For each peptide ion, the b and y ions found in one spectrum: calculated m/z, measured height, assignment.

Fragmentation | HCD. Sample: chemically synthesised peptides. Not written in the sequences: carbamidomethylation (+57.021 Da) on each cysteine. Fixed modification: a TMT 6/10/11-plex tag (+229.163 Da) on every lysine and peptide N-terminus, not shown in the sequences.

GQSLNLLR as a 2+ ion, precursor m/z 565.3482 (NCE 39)
175.119 [999] "y1"
287.192 [70] "b1"
288.203 [70] "y2"
401.287 [30] "y3"
415.250 [70] "b2"
422.256 [20] "y7 2+"
502.282 [140] "b3"
515.330 [20] "y4"
615.366 [100] "b4"
628.414 [10] "y5"
715.446 [30] "y6"
729.409 [260] "b5"
842.493 [100] "b6"
843.505 [70] "y7"
955.577 [50] "b7"

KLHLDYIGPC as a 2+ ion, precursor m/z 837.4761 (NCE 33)
179.048 [80] "y1"
276.101 [350] "y2"
333.123 [270] "y3"
446.207 [20] "y4"
533.345 [999] "b5 2+"
587.428 [70] "b1"
614.876 [649] "b6 2+"
671.418 [270] "b7 2+"
699.929 [190] "b8 2+"
748.456 [20] "b9 2+"
950.655 [20] "b4"
1065.682 [90] "b5"
1228.745 [60] "b6"
1341.829 [50] "b7"
1398.851 [40] "b8"

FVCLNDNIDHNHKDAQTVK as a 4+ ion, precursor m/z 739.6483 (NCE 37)
376.276 [999] "y1"
377.239 [368] "b1"
475.344 [394] "y2"
476.307 [631] "b2"
545.983 [289] "y10 3+"
576.392 [237] "y3"
624.390 [447] "y7 2+"
636.338 [631] "b3"
660.034 [184] "y13 3+"
692.919 [789] "y8 2+"
704.450 [237] "y4"
727.702 [237] "b14 3+"
749.422 [342] "b4"
749.941 [841] "y9 2+"
775.488 [579] "y5"
786.377 [263] "b11 2+"
818.470 [657] "y10 2+"
863.465 [237] "b5"
875.984 [579] "y11 2+"
890.514 [263] "y6"
978.492 [683] "b6"
1092.535 [315] "b7"
1320.646 [421] "b9"

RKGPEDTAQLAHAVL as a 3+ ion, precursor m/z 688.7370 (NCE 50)
132.102 [20] "y1"
231.170 [50] "y2"
372.268 [40] "b2 2+"
386.271 [80] "b1"
400.779 [20] "b3 2+"
449.305 [20] "b4 2+"
513.827 [150] "b5 2+"
571.340 [999] "b6 2+"
621.864 [290] "b7 2+"
657.383 [390] "b8 2+"
721.412 [659] "b9 2+"
777.954 [60] "b10 2+"
1141.673 [80] "b6"
1313.758 [40] "b8"
1441.816 [30] "b9"

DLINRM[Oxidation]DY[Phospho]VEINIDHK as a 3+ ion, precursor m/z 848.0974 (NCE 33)
257.171 [100] "y2 2+"
314.684 [70] "y3 2+"
345.197 [170] "b1"
371.226 [70] "y4 2+"
376.276 [460] "y1"
421.258 [100] "b5 2+"
428.248 [120] "y5 2+"
458.281 [70] "b2"
484.790 [130] "y6 2+"
494.776 [50] "b6 2+"
513.335 [999] "y2"
552.289 [240] "b7 2+"
571.365 [100] "b3"
628.362 [360] "y3"
673.804 [70] "b8 2+"
685.408 [50] "b4"
723.339 [80] "b9 2+"
741.446 [110] "y4"
787.860 [270] "b10 2+"
844.402 [110] "b11 2+"
855.489 [180] "y5"
901.423 [200] "b12 2+"
957.965 [50] "b13 2+"
968.573 [90] "y6"
1015.479 [270] "b14 2+"
1097.615 [70] "y7"
1099.548 [50] "y15 2+"
1439.713 [60] "y9"